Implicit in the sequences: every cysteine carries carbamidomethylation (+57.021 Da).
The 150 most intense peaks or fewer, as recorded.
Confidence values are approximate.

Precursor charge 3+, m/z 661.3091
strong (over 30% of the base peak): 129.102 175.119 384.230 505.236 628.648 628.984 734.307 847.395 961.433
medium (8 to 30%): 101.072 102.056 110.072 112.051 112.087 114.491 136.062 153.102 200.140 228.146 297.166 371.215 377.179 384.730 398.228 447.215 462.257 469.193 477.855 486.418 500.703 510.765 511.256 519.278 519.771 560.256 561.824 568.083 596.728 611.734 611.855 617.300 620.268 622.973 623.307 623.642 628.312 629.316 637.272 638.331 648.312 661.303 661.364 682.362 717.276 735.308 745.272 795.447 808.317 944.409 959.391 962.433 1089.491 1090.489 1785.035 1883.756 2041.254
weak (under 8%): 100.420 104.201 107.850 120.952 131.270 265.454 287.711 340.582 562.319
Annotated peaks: -
ID: none found
Measured neutral mass: 1980.905 Da

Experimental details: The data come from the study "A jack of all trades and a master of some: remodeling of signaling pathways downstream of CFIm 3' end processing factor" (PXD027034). Sample from Homo sapiens. Recorded for this sample: material: cultured cells (cell line). Analysis was carried out on Q Exactive HF.